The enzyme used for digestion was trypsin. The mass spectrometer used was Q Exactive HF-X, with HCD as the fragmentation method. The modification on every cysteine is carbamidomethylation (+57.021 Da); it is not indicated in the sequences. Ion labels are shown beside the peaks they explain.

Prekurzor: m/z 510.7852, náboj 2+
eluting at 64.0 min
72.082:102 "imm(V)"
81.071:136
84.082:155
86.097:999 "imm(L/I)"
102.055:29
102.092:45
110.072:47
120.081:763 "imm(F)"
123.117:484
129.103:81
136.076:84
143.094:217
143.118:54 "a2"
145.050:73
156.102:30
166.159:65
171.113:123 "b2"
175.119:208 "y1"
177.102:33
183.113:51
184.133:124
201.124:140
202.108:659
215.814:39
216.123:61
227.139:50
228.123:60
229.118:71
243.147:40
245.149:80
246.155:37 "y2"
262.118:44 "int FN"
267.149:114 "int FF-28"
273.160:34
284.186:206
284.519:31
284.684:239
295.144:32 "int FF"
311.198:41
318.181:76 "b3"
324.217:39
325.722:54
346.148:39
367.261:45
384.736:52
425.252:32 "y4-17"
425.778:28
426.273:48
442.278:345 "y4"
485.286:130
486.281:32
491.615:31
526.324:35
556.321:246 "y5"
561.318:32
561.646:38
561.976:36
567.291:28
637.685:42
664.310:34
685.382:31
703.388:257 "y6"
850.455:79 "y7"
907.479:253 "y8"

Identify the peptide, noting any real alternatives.
IGFFNPVAR
Probability: 0.99

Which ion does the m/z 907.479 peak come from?
m/z 907.479 = y8; the last 8 residues (GFFNPVAR), charge 1+.

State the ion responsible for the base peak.
m/z 86.097 is labelled imm(L/I), which refers to the immonium ion of leucine or isoleucine.